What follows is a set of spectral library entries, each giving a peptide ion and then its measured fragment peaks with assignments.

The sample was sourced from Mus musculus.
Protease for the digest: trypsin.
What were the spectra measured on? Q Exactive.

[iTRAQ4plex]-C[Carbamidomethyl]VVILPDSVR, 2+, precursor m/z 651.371
110.071,10%
136.076,30%
145.109,29% <intact tag>
158.092,7% <y1-NH3>
175.119,39% <y1>
213.087,5% <int(PD)>
258.193,9%
260.106,5%
262.151,9%
274.187,5% <y2>
277.145,32% <a1>
291.215,19%
300.119,8% <int(PDS)>
305.140,66% <b1>
313.200,5%
359.175,10%
361.219,67% <y3>
376.214,13% <a2>
378.247,7%
390.283,9%
399.187,5% <int(PDSV)>
404.208,46% <b2>
472.258,7%
475.282,10% <a3>
503.277,63% <b3>
556.273,23% <y5-NH3>
573.299,33% <y5>
616.361,30% <b4>
665.290,5%
669.356,5% <y6-NH3>
686.383,30% <y6>
729.446,11% <b5>
799.467,46% <y7>
802.443,5%
898.536,51% <y8>
930.500,6%
997.604,44% <y9>
1043.588,7%
1156.675,8%
1157.636,100%
Estimated probability: 99%

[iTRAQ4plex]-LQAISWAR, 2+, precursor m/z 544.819
145.108,19% <intact tag>
158.092,5% <y1-NH3>
159.092,10% <immonium W>
175.119,24% <y1>
198.107,5%
229.118,6%
229.130,6% <y2-NH3>
230.198,6% <a1>
258.193,8% <b1>
308.662,17%
313.187,6% <int(QAI)>
337.173,14%
366.692,20%
371.684,22%
380.689,26%
386.252,8% <b2>
416.226,6% <y7++>
457.290,15% <b3>
473.296,6%
484.264,5%
501.291,10%
519.267,10% <y4>
570.375,6% <b4>
599.292,6%
616.318,37%
632.353,10% <y5>
639.396,6% <b5-H2O>
657.405,6% <b5>
673.339,16%
703.390,22% <y6>
715.351,6%
730.361,6%
732.377,31%
742.361,49%
760.372,49%
813.437,9% <y7-H2O>
814.425,10% <y7-NH3>
831.446,100% <y7>
859.440,21%
944.532,62%
Estimated probability: 99%

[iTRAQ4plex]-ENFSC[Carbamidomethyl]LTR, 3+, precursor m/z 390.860
110.071,14%
120.081,35% <immonium F>
130.065,3%
133.043,9% <immonium C(cam)>
136.076,13%
145.108,22% <intact tag>
149.023,12%
158.092,9% <y1-NH3>
159.092,4%
175.119,32% <y1>
228.182,5%
244.177,3%
246.127,8%
246.157,5% <a1>
246.193,3%
258.193,3%
259.140,5% <y2-NH3>
259.153,3%
266.143,4%
272.171,3%
274.152,8% <b1>
274.187,3%
276.166,9% <y2>
291.215,100%
301.199,9%
315.214,3%
328.136,3%
360.200,4% <a2>
369.224,4%
388.195,16% <b2>
389.251,11% <y3>
402.247,4%
404.299,5%
422.217,3%
501.352,3%
507.266,8% <a3>
535.264,5% <b3>
549.281,11% <y4>
604.284,3% <b4-H2O>
635.391,5%
Estimated probability: 99%

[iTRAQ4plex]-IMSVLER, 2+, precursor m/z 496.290
110.071,10%
112.087,4% <immonium R-NH3>
120.081,8%
136.076,4%
145.108,37% <intact tag>
158.092,10% <y1-NH3>
175.119,57% <y1>
230.198,9% <a1>
243.134,6% <int(LE)>
255.145,7%
258.193,13% <b1>
269.124,7%
287.135,8% <y2-NH3>
291.215,14%
300.137,7% <int(MSV-H2O)>
318.148,6% <int(MSV)>
332.164,4%
389.233,4% <b2>
400.219,11% <y3-NH3>
404.299,5%
413.222,4%
417.245,5% <y3>
458.256,12% <b3-H2O>
476.266,13% <b3>
516.315,6% <y4>
519.269,7%
535.337,5%
547.340,4% <a4>
557.324,18% <b4-H2O>
575.334,10% <b4>
586.327,5%
603.346,26% <y5>
688.420,4% <b5>
716.376,4% <y6-H2O>
718.426,4%
733.399,11%
734.387,81% <y6>
829.461,4%
846.481,15%
847.471,100%
Estimated probability: 99%